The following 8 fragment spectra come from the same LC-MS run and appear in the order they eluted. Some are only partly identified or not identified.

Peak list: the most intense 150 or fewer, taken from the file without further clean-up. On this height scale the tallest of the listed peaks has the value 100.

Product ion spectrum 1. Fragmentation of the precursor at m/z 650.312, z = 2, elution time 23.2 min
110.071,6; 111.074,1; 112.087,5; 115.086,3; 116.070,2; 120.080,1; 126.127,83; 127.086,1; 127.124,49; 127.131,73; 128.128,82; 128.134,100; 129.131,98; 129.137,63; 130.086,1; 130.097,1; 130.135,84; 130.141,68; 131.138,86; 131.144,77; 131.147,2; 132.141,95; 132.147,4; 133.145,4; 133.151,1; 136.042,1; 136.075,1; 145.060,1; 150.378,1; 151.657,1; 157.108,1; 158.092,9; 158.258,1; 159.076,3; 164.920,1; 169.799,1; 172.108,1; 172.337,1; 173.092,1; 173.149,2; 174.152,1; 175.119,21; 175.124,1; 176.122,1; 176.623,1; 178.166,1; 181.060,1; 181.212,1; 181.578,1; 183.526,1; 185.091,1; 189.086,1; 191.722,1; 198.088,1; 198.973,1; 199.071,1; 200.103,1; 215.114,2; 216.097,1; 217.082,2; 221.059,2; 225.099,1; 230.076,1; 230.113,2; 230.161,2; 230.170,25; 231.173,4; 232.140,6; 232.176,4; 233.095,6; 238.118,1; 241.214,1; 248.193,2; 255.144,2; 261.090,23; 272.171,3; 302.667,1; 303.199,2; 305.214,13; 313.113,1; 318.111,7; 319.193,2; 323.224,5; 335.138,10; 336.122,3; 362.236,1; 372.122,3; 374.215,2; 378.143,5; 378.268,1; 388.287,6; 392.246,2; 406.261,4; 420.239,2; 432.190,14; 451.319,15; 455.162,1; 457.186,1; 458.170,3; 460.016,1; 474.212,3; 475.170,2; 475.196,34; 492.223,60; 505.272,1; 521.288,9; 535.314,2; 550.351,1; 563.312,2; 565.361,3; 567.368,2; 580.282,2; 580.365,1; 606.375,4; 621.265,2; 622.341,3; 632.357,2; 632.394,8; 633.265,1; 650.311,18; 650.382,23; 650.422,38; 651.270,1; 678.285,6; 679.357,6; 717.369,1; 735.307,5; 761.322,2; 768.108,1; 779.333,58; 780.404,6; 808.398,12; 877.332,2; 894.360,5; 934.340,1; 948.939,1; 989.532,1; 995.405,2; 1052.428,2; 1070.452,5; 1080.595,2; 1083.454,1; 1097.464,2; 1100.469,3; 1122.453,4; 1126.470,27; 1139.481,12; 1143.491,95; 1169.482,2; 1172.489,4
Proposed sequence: [+304.2071]-TDTGEP[+15.9949]M[+15.9949]GR
Chance of being right: 90%
Other candidates: none in contention
Explained intensity: 73% | Measured neutral mass: 1298.609 Da | Order taken from the database: P6-M7
Peak identities: 175.119 -> y(1) | 232.140 -> y(2) | 492.223 -> y(4) | 621.265 -> y(5) | 678.285 -> y(6) | 779.333 -> y(7) | 894.360 -> y(8) | 406.261 -> b(1) | 521.288 -> b(2) | 622.341 -> b(3) | 679.357 -> b(4) | 808.398 -> b(5) | 157.108 -> y(1)-H2O | 158.092 -> y(1)-NH3 | 215.114 -> y(2)-NH3 | 474.212 -> y(4)-H2O | 475.196 -> y(4)-NH3 | 761.322 -> y(7)-H2O | 877.332 -> y(8)-NH3 | 378.268 -> a(1) | 780.404 -> a(5) | 650.311 -> p++ | 318.111 -> int(P[+15.9949]M[+15.9949]G) | 112.087 -> immonium R-NH3 | 305.214 -> cleaved tag | 126.127 -> reporter | 127.124 -> reporter | 127.131 -> reporter | 128.128 -> reporter | 128.134 -> reporter | 129.131 -> reporter | 129.137 -> reporter | 130.135 -> reporter | 130.141 -> reporter | 131.138 -> reporter | 131.144 -> reporter | 131.147 -> reporter | 132.141 -> reporter | 132.147 -> reporter | 133.145 -> reporter | 133.151 -> reporter | 176.122 -> y(1) M+1

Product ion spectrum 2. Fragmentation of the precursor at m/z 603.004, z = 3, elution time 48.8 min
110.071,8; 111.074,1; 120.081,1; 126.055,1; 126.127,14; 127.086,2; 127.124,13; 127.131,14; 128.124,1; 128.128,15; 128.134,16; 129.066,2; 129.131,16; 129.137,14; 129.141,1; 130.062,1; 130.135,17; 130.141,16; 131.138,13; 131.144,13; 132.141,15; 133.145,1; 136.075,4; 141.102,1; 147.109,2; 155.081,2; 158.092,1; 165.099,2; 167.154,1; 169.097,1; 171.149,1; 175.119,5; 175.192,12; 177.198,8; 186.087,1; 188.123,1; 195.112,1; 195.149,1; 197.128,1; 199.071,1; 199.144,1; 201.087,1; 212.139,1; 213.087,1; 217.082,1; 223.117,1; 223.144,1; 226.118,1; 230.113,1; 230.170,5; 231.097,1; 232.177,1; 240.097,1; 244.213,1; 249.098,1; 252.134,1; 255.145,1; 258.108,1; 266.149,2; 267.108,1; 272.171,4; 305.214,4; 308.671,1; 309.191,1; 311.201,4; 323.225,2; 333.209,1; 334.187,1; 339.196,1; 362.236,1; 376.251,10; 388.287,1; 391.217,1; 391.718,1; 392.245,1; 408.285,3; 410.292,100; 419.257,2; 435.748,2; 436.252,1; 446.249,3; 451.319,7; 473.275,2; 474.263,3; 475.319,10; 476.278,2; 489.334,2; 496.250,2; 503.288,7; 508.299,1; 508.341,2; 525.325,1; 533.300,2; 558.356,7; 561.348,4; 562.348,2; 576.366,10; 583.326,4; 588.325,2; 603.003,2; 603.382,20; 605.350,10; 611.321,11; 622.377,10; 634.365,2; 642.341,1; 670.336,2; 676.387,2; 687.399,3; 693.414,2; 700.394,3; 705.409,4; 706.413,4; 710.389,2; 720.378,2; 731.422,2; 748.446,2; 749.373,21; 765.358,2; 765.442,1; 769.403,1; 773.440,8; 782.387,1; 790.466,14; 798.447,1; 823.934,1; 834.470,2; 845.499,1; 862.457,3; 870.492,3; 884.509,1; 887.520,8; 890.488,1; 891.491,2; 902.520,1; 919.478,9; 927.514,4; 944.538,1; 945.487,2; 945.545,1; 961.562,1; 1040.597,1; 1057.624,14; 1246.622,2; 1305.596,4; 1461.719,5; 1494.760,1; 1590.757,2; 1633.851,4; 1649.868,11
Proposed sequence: [+304.2071]-GGGGTDLGPPAPPRPR via the M+1 peak
Chance of being right: 99%
Other candidates: none in contention
Explained intensity: 46% | Measured neutral mass: 1805.990 Da (M+1 peak) | Order taken from the database: T5-D6, P13-R14
Peak identities: 175.119 -> y(1) | 272.171 -> y(2) | 525.325 -> y(4) | 622.377 -> y(5) | 693.414 -> y(6) | 790.466 -> y(7) | 887.520 -> y(8) | 944.538 -> y(9) | 1057.624 -> y(10) | 362.236 -> b(1) | 419.257 -> b(2) | 476.278 -> b(3) | 533.300 -> b(4) | 749.373 -> b(6) | 862.457 -> b(7) | 919.478 -> b(8) | 158.092 -> y(1)-NH3 | 255.145 -> y(2)-NH3 | 508.299 -> y(4)-NH3 | 605.350 -> y(5)-NH3 | 676.387 -> y(6)-NH3 | 773.440 -> y(7)-NH3 | 870.492 -> y(8)-NH3 | 435.748 -> y(8)-NH3++ | 927.514 -> y(9)-NH3 | 1040.597 -> y(10)-NH3 | 252.134 -> int(GPP) | 266.149 -> int(PPA) | 305.214 -> cleaved tag | 126.127 -> reporter | 127.124 -> reporter | 127.131 -> reporter | 128.124 -> reporter | 128.128 -> reporter | 128.134 -> reporter | 129.131 -> reporter | 129.137 -> reporter | 129.141 -> reporter | 130.135 -> reporter | 130.141 -> reporter | 131.138 -> reporter | 131.144 -> reporter | 132.141 -> reporter | 133.145 -> reporter | 436.252 -> y(8)-NH3++ M+1 | 945.545 -> y(9) M+1

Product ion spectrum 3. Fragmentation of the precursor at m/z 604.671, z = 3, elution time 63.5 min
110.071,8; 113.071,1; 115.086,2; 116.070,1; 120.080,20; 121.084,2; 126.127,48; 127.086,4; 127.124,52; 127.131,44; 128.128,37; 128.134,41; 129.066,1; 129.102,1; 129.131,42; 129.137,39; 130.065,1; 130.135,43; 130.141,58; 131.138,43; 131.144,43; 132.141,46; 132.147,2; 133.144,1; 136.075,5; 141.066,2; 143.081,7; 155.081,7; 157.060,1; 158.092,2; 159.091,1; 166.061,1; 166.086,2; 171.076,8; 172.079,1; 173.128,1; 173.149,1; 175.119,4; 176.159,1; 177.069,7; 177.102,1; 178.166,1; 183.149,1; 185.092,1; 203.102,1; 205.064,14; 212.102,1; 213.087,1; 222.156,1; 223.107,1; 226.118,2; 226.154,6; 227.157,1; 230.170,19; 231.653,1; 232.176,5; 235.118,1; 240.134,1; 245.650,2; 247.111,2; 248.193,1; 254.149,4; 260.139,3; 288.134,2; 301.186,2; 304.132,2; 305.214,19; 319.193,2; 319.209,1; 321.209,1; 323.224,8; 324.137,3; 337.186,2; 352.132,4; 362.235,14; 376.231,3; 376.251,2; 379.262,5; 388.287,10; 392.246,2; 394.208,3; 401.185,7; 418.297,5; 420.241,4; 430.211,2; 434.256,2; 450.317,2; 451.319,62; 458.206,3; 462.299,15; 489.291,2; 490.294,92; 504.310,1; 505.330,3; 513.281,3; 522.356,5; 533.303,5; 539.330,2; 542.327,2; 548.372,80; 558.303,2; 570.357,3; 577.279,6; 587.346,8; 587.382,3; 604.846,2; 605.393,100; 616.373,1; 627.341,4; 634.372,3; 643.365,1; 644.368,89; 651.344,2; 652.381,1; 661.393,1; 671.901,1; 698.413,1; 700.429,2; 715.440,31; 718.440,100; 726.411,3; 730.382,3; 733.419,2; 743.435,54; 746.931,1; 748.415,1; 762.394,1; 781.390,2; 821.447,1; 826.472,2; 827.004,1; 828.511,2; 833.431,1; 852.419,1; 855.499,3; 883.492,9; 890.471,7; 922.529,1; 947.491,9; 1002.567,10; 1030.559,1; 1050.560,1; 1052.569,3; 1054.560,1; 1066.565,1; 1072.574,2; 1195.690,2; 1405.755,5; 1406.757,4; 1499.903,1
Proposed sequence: [+304.2071]-GQPGVM[+15.9949]GFP[+15.9949]GPK[+304.2071]
Chance of being right: 75%
Other candidates: another sequence or form, 25%
Measured neutral mass: 1810.991 Da
Peak identities: 451.319 -> y(1) | 548.372 -> y(2) | 718.440 -> y(4) | 922.529 -> y(6) | 362.235 -> b(1) | 490.294 -> b(2) | 587.346 -> b(3) | 644.368 -> b(4) | 743.435 -> b(5) | 890.471 -> b(6) | 947.491 -> b(7) | 587.382 -> y(3)-H2O | 700.429 -> y(4)-H2O | 627.341 -> b(4)-NH3 | 726.411 -> b(5)-NH3 | 826.472 -> b(6)-CH4SO | 883.492 -> b(7)-CH4SO | 1030.559 -> b(8)-CH4SO | 462.299 -> a(2) | 616.373 -> a(4) | 715.440 -> a(5) | 127.086 -> int(PG-CO) | 143.081 -> int(P[+15.9949]G-CO) | 155.081 -> int(PG) | 171.076 -> int(P[+15.9949]G) | 177.069 -> int(M[+15.9949]G-CO) | 205.064 -> int(M[+15.9949]G) | 226.118 -> int(QP) | 247.111 -> int(VM[+15.9949]) | 254.149 -> int(PGV) | 304.132 -> int(GVM[+15.9949]) | 352.132 -> int(M[+15.9949]GF) | 401.185 -> int(PGVM[+15.9949]) | 458.206 -> int(PGVM[+15.9949]G) | 120.080 -> immonium F | 305.214 -> cleaved tag | 126.127 -> reporter | 127.124 -> reporter | 127.131 -> reporter | 128.128 -> reporter | 128.134 -> reporter | 129.131 -> reporter | 129.137 -> reporter | 130.135 -> reporter | 130.141 -> reporter | 131.138 -> reporter | 131.144 -> reporter | 132.141 -> reporter | 132.147 -> reporter | 133.144 -> reporter | 121.084 -> immonium F M+1 | 172.079 -> int(P[+15.9949]G) M+1

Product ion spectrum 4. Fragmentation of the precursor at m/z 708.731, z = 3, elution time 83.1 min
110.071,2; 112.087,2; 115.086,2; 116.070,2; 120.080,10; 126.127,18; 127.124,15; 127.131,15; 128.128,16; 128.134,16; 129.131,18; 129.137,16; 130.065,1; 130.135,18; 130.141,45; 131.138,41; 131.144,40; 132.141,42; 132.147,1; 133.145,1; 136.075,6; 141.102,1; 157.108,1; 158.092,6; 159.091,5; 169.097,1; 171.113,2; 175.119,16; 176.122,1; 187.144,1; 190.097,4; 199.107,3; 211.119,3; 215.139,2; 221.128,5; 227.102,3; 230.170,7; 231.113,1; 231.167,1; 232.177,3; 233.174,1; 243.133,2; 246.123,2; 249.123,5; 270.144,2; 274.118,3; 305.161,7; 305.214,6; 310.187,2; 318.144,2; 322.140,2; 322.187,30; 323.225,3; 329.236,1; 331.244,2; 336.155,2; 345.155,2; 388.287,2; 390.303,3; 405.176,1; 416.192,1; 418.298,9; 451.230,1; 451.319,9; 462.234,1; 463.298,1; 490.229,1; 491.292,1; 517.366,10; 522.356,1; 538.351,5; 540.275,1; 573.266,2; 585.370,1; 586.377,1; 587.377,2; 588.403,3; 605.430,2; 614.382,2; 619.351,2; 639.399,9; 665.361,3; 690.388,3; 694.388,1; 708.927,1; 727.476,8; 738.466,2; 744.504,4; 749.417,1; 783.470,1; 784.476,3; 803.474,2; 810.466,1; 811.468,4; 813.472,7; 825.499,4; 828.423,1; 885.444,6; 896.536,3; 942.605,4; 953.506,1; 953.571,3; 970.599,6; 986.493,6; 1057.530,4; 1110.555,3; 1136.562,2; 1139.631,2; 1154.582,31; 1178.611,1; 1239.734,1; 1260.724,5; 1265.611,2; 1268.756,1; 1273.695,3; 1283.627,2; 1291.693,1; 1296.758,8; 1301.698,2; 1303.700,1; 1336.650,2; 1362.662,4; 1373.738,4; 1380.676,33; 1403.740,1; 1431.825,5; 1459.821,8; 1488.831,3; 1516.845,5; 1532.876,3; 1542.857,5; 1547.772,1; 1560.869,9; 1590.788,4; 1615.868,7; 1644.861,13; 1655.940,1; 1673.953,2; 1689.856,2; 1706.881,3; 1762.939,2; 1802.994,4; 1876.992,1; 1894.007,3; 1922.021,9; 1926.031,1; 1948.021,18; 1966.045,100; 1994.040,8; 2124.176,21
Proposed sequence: none found
Measured neutral mass: 2123.171 Da

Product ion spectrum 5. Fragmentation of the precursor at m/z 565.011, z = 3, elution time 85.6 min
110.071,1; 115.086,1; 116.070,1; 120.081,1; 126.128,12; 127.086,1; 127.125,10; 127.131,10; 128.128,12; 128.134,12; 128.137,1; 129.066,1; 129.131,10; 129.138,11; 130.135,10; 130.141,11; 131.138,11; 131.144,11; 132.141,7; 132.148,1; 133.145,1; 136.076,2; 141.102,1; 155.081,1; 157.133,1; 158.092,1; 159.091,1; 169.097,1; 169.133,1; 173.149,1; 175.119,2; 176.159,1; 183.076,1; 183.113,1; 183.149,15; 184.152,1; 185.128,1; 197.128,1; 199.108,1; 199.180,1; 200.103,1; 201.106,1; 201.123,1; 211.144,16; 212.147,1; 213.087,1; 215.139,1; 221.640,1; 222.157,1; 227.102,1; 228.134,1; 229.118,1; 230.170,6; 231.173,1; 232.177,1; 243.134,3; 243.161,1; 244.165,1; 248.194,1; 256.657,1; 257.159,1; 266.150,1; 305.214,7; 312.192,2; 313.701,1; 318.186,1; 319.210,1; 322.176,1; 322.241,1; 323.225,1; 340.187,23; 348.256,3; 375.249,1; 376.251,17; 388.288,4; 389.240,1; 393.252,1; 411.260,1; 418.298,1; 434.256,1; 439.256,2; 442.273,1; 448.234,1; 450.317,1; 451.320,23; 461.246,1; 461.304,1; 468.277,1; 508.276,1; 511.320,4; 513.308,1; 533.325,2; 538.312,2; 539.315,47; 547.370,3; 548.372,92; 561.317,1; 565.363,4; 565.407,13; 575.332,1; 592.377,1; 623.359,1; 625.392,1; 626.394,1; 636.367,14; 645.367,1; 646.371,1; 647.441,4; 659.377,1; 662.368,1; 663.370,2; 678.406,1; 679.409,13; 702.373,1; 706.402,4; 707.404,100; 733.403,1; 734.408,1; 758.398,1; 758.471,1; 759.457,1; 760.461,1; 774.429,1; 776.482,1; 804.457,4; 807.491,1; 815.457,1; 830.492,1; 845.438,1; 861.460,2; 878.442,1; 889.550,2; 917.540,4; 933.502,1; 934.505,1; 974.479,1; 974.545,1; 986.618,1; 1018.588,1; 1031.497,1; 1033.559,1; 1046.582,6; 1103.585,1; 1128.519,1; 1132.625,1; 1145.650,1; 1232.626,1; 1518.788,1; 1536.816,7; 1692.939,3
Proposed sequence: [+304.2071]-AYPAPLEVPK[+304.2071]
Chance of being right: 99%
Other candidates: none in contention
Explained intensity: 84% | Measured neutral mass: 1692.011 Da | Order taken from the database: none
Peak identities: 451.320 -> y(1) | 548.372 -> y(2) | 647.441 -> y(3) | 776.482 -> y(4) | 986.618 -> y(6) | 376.251 -> b(1) | 539.315 -> b(2) | 636.367 -> b(3) | 707.404 -> b(4) | 804.457 -> b(5) | 917.540 -> b(6) | 1046.582 -> b(7) | 1145.650 -> b(8) | 758.471 -> y(4)-H2O | 759.457 -> y(4)-NH3 | 348.256 -> a(1) | 511.320 -> a(2) | 679.409 -> a(4) | 889.550 -> a(6) | 1018.588 -> a(7) | 141.102 -> int(PA-CO) | 169.097 -> int(PA) | 169.133 -> int(VP-CO) | 183.149 -> int(PL-CO) | 197.128 -> int(VP) | 201.123 -> int(EV-CO) | 211.144 -> int(PL) | 215.139 -> int(LE-CO) | 229.118 -> int(EV) | 243.134 -> int(LE) | 266.150 -> int(PAP) | 322.176 -> int(PLE-H2O) | 340.187 -> int(PLE) | 439.256 -> int(PLEV) | 508.276 -> int(PAPLE) | 136.076 -> immonium Y | 305.214 -> cleaved tag | 126.128 -> reporter | 127.125 -> reporter | 127.131 -> reporter | 128.128 -> reporter | 128.134 -> reporter | 128.137 -> reporter | 129.131 -> reporter | 129.138 -> reporter | 130.135 -> reporter | 130.141 -> reporter | 131.138 -> reporter | 131.144 -> reporter | 132.141 -> reporter | 132.148 -> reporter | 133.145 -> reporter | 184.152 -> int(PL-CO) M+1 | 212.147 -> int(PL) M+1

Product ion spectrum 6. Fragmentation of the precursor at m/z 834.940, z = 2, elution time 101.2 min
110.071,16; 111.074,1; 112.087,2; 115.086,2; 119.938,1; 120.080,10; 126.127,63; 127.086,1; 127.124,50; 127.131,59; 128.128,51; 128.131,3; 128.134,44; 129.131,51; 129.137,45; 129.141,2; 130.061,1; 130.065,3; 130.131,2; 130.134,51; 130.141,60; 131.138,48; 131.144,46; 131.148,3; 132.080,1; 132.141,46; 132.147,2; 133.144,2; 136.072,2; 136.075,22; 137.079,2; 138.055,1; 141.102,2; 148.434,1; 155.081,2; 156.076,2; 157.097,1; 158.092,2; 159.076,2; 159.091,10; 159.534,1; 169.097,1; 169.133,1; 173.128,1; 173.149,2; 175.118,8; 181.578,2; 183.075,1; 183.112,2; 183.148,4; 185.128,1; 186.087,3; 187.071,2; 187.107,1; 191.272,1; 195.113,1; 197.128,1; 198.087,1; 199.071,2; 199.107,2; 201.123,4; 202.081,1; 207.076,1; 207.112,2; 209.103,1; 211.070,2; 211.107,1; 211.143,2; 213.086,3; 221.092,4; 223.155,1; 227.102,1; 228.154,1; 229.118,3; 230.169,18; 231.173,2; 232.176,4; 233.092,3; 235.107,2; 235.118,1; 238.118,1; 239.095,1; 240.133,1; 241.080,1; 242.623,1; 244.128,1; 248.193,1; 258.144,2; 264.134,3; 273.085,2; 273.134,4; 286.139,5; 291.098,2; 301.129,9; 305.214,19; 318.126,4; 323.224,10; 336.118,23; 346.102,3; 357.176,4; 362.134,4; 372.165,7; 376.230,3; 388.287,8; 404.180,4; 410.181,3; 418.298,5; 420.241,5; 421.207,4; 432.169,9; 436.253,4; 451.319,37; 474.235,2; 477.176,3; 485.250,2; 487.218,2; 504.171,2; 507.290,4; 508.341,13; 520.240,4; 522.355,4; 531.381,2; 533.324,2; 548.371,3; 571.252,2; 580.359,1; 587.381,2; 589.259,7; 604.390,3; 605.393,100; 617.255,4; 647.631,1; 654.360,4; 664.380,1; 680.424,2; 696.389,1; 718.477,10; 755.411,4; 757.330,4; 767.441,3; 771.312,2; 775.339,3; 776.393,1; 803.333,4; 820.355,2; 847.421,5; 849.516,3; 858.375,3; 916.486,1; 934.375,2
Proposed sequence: YGDLANWMIPGK[+304.2071]
Chance of being right: 99%
Other candidates: none in contention
Explained intensity: 78% | Measured neutral mass: 1667.865 Da | Order taken from the database: Y1-G2, L4-A5, N6-W7
Peak identities: 451.319 -> y(1) | 508.341 -> y(2) | 605.393 -> y(3) | 718.477 -> y(4) | 849.516 -> y(5) | 221.092 -> b(2) | 336.118 -> b(3) | 520.240 -> b(5) | 820.355 -> b(7) | 587.381 -> y(3)-H2O | 617.255 -> b(6)-NH3 | 803.333 -> b(7)-NH3 | 934.375 -> b(8)-NH3 | 127.086 -> int(PG-CO) | 155.081 -> int(PG) | 158.092 -> int(AN-CO) | 183.148 -> int(IP-CO) | 185.128 -> int(LA) | 186.087 -> int(AN) | 201.123 -> int(DL-CO) | 211.143 -> int(IP) | 229.118 -> int(DL) | 273.134 -> int(NW-CO) | 286.139 -> int(GDL) | 301.129 -> int(NW) | 318.126 -> int(WM) | 357.176 -> int(GDLA) | 372.165 -> int(ANW) | 432.169 -> int(NWM) | 485.250 -> int(LANW) | 136.075 -> immonium Y | 159.091 -> immonium W | 305.214 -> cleaved tag | 126.127 -> reporter | 127.124 -> reporter | 127.131 -> reporter | 128.128 -> reporter | 128.131 -> reporter | 128.134 -> reporter | 129.131 -> reporter | 129.137 -> reporter | 129.141 -> reporter | 130.131 -> reporter | 130.134 -> reporter | 130.141 -> reporter | 131.138 -> reporter | 131.144 -> reporter | 131.148 -> reporter | 132.141 -> reporter | 132.147 -> reporter | 133.144 -> reporter | 137.079 -> immonium Y M+1

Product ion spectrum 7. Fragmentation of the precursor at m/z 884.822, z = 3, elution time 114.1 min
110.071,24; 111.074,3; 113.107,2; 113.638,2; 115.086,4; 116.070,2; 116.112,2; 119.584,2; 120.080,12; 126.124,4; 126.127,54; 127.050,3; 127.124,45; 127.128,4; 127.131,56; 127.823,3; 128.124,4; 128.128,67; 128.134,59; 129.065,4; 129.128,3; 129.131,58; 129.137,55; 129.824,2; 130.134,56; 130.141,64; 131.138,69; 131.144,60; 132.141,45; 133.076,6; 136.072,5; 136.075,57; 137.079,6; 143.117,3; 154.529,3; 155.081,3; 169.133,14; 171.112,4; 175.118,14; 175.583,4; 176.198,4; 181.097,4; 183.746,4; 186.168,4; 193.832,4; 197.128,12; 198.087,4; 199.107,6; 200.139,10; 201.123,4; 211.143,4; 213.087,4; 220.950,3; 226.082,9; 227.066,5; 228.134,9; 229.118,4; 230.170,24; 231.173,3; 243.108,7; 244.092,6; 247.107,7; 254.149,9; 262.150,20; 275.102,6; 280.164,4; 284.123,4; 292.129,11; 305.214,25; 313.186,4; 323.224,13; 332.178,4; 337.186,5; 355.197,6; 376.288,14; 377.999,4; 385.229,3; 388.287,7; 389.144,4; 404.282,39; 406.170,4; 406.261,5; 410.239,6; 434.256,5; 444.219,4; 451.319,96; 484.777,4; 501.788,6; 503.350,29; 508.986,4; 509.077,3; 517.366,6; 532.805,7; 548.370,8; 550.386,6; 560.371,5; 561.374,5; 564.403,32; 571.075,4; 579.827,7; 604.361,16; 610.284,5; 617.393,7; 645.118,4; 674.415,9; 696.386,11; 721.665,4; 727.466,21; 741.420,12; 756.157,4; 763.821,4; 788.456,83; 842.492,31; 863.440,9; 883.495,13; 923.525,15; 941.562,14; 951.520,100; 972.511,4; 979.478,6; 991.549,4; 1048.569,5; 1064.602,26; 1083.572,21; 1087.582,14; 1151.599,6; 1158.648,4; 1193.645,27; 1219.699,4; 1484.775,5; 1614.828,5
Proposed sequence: [+304.2071]-VVGGGNYIEYQNLVDYIK[+304.2071]
Chance of being right: 99%
Other candidates: none in contention
Explained intensity: 71% | Measured neutral mass: 2651.444 Da | Order taken from the database: Y10-Q11, N12-L13
Peak identities: 451.319 -> y(1) | 564.403 -> y(2) | 727.466 -> y(3) | 842.492 -> y(4) | 941.562 -> y(5) | 404.282 -> b(1) | 503.350 -> b(2) | 560.371 -> b(3) | 617.393 -> b(4) | 674.415 -> b(5) | 788.456 -> b(6) | 951.520 -> b(7) | 1064.602 -> b(8) | 1193.645 -> b(9) | 1484.775 -> b(11) | 376.288 -> a(1) | 923.525 -> a(7) | 200.139 -> int(NL-CO) | 228.134 -> int(NL) | 243.108 -> int(QN) | 292.129 -> int(YQ) | 406.170 -> int(YQN) | 136.075 -> immonium Y | 305.214 -> cleaved tag | 126.124 -> reporter | 126.127 -> reporter | 127.124 -> reporter | 127.128 -> reporter | 127.131 -> reporter | 128.124 -> reporter | 128.128 -> reporter | 128.134 -> reporter | 129.128 -> reporter | 129.131 -> reporter | 129.137 -> reporter | 130.134 -> reporter | 130.141 -> reporter | 131.138 -> reporter | 131.144 -> reporter | 132.141 -> reporter | 137.079 -> immonium Y M+1

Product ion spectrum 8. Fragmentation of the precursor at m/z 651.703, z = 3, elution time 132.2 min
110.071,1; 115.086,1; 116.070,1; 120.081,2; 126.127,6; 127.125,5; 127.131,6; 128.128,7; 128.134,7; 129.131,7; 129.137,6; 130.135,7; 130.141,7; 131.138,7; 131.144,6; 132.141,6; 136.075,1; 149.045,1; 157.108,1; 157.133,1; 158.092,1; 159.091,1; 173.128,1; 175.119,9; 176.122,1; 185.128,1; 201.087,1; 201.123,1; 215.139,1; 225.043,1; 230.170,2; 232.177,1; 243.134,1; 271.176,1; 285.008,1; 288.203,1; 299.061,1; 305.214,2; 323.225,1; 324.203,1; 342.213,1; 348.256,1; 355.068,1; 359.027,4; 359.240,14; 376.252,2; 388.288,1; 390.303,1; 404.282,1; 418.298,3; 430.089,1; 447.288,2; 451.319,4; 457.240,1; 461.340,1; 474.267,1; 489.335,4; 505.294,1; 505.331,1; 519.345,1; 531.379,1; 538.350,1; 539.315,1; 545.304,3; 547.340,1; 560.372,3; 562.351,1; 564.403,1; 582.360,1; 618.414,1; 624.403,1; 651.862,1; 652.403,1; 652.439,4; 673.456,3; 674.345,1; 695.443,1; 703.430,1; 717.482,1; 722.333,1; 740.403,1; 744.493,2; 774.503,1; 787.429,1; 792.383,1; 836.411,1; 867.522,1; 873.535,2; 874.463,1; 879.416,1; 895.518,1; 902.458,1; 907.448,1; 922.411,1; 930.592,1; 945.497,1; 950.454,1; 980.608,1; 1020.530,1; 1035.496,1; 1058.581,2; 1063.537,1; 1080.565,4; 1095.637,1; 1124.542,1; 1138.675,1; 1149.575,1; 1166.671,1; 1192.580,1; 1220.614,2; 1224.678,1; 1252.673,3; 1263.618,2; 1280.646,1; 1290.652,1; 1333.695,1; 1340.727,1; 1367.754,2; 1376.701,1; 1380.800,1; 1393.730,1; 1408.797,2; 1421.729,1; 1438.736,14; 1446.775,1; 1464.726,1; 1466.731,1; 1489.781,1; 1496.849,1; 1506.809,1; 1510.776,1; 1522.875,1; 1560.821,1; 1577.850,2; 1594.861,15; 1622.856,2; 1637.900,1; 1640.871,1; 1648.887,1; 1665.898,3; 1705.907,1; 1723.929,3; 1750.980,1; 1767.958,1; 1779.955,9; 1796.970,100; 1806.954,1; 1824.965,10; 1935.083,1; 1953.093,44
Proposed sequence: [+304.2071]-AALLAELASLEADALR plus a sodium ion in place of a proton (+21.982 Da), site not determined
Chance of being right: 90%
Other candidates: none in contention
Measured neutral mass: 1952.087 Da
Peak identities: 175.119 -> y(1) | 288.203 -> y(2) | 359.240 -> y(3) | 474.267 -> y(4) | 545.304 -> y(5) | 674.345 -> y(6) | 787.429 -> y(7) | 874.463 -> y(8) | 945.497 -> y(9) | 1058.581 -> y(10) | 1280.646 -> y(12) | 1393.730 -> y(13) | 1506.809 -> y(14) | 1577.850 -> y(15) | 376.252 -> b(1) | 447.288 -> b(2) | 560.372 -> b(3) | 673.456 -> b(4) | 744.493 -> b(5) | 895.518 -> b(6) | 1166.671 -> b(9) | 1408.797 -> b(11) | 1594.861 -> b(13) | 1665.898 -> b(14) | 157.108 -> y(1)-H2O | 158.092 -> y(1)-NH3 | 271.176 -> y(2)-NH3 | 342.213 -> y(3)-NH3 | 457.240 -> y(4)-NH3 | 1192.580 -> y(11)-NH3 | 1263.618 -> y(12)-NH3 | 1376.701 -> y(13)-NH3 | 1489.781 -> y(14)-NH3 | 1560.821 -> y(15)-NH3 | 348.256 -> a(1) | 867.522 -> a(6) | 1138.675 -> a(9) | 1380.800 -> a(11) | 1637.900 -> a(14) | 1953.093 -> p | 305.214 -> cleaved tag | 126.127 -> reporter | 127.125 -> reporter | 127.131 -> reporter | 128.128 -> reporter | 128.134 -> reporter | 129.131 -> reporter | 129.137 -> reporter | 130.135 -> reporter | 130.141 -> reporter | 131.138 -> reporter | 131.144 -> reporter | 132.141 -> reporter | 176.122 -> y(1) M+1

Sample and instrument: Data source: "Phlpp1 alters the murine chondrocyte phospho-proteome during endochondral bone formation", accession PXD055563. The origin of the sample is Mus musculus. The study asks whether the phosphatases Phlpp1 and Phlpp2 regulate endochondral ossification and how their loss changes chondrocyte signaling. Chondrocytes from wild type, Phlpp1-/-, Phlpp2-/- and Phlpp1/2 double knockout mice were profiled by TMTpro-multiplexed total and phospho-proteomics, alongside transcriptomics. Conditions of this sample: material: chondrocytes; extract: total protein (unenriched); fraction: 09. Digest: trypsin. MS instrument: Orbitrap Fusion Lumos.